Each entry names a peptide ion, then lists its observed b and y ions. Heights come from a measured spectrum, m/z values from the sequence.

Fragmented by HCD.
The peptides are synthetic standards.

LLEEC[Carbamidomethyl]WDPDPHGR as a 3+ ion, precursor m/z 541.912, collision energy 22
-----
227.175;28.00 = b_2,
232.140;3.00 = y_2,
233.630;32.01 = y_4++,
339.670;58.98 = y_6++,
356.218;6.00 = b_3,
397.183;8.00 = y_7++,
466.252;22.00 = y_4,
485.261;1.00 = b_4,
490.223;9.00 = y_8++,
570.238;18.01 = y_9++,
634.759;21.00 = y_10++,
645.291;4.00 = b_5,
678.332;23.00 = y_6,
699.281;100.00 = y_11++,
755.823;27.00 = y_12++,
793.359;5.00 = y_7,
831.371;2.00 = b_6,
946.398;18.01 = b_7,
979.438;3.00 = y_8,
1158.477;6.00 = b_9
-----

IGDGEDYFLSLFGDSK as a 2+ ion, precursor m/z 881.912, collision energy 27
-----
147.113;4.00 = y_1,
171.113;11.00 = b_2,
234.145;35.01 = y_2,
286.140;18.01 = b_3,
343.161;6.00 = b_4,
349.172;8.00 = y_3,
406.193;52.00 = y_4,
472.204;18.01 = b_5,
553.262;62.01 = y_5,
587.231;23.00 = b_6,
666.346;32.01 = y_6,
750.294;13.00 = b_7,
753.378;100.00 = y_7,
796.859;3.00 = y_14++,
825.370;11.00 = y_15++,
866.462;75.98 = y_8,
897.362;18.01 = b_8,
1010.447;12.00 = b_9,
1013.530;79.98 = y_9,
1097.479;4.00 = b_10,
1176.594;46.00 = y_10,
1210.563;4.00 = b_11,
1291.620;52.00 = y_11,
1357.631;2.00 = b_12,
1420.663;8.00 = y_12,
1477.685;15.00 = y_13,
1529.679;4.00 = b_14,
1592.712;8.00 = y_14,
1649.733;16.00 = y_15
-----

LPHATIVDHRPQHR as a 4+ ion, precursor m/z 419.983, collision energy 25
-----
175.119;7.00 = y_1,
211.144;4.00 = b_2,
277.488;11.00 = y_6+++,
315.830;4.00 = y_7+++,
347.199;2.00 = y_5++,
348.203;3.00 = b_3,
348.853;12.00 = y_8+++,
386.548;2.00 = y_9+++,
415.728;100.00 = y_6++,
420.230;42.99 = y_10+++,
443.909;8.00 = y_11+++,
473.242;50.00 = y_7++,
489.596;33.01 = y_12+++,
520.288;13.00 = b_5,
521.947;35.01 = y_13+++,
522.776;33.01 = y_8++,
537.289;4.00 = y_4,
579.318;6.00 = y_9++,
619.344;2.00 = b_11++,
629.842;8.00 = y_10++,
633.372;11.00 = b_6,
665.360;17.00 = y_11++,
733.890;2.00 = y_12++
-----

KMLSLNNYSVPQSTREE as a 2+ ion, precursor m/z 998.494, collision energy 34
-----
260.143;7.00 = b_2,
373.227;14.00 = b_3,
433.204;5.00 = y_3,
460.259;6.00 = b_4,
473.235;5.00 = y_8++,
534.252;5.00 = y_4,
573.343;9.00 = b_5,
621.284;10.00 = y_5,
687.386;4.00 = b_6,
749.342;5.00 = y_6,
801.429;4.00 = b_7,
846.395;100.00 = y_7,
934.446;1.00 = y_16++,
945.464;11.00 = y_8,
964.492;2.00 = b_8,
1032.496;22.00 = y_9,
1051.524;2.00 = b_9,
1150.593;4.00 = b_10,
1195.559;7.00 = y_10,
1309.602;6.00 = y_11,
1423.645;6.00 = y_12,
1536.729;2.00 = y_13,
1623.761;1.00 = y_14
-----

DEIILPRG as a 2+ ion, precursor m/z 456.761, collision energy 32
-----
221.642;2.00 = y_4++,
245.077;74.02 = b_2,
278.184;1.00 = y_5++,
329.193;4.00 = y_3,
358.161;12.00 = b_3,
442.277;100.00 = y_4,
555.361;79.00 = y_5,
668.445;72.02 = y_6
-----

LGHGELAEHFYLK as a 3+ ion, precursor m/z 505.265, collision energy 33
-----
147.113;100.00 = y_1,
171.113;12.65 = b_2,
260.197;30.38 = y_2,
308.172;34.18 = b_3,
354.197;40.51 = y_5++,
365.193;7.59 = b_4,
418.719;3.80 = y_6++,
423.260;24.04 = y_3,
454.237;8.86 = y_7++,
472.733;83.56 = b_9++,
494.236;26.58 = b_5,
510.779;15.19 = y_8++,
546.267;60.75 = b_10++,
570.329;49.35 = y_4,
603.811;45.58 = y_10++,
607.320;16.46 = b_6,
627.799;32.91 = b_11++,
672.341;22.79 = y_11++,
678.357;21.52 = b_7,
684.341;11.40 = b_12++,
700.852;12.65 = y_12++,
707.388;27.84 = y_5,
807.400;32.91 = b_8,
836.430;18.99 = y_6,
907.467;18.99 = y_7,
944.458;8.86 = b_9,
1020.551;7.59 = y_8,
1206.615;8.86 = y_10
-----

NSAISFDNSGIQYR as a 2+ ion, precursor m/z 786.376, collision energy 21
-----
175.119;6.00 = y_1,
202.082;25.00 = b_2,
273.119;68.99 = b_3,
338.182;11.00 = y_2,
386.203;43.99 = b_4,
466.241;20.00 = y_3,
473.235;10.00 = b_5,
579.325;3.00 = y_4,
593.778;3.00 = y_10++,
620.304;3.00 = b_6,
636.346;10.00 = y_5,
650.320;9.00 = y_11++,
685.839;12.00 = y_12++,
723.378;9.00 = y_6,
729.355;3.00 = y_13++,
735.331;4.00 = b_7,
837.421;12.00 = y_7,
849.374;2.00 = b_8,
936.406;4.00 = b_9,
952.448;27.00 = y_8,
1099.517;28.00 = y_9,
1106.511;5.00 = b_11,
1186.549;100.00 = y_10,
1234.570;3.00 = b_12,
1299.633;24.00 = y_11,
1370.670;4.00 = y_12,
1397.633;2.00 = b_13
-----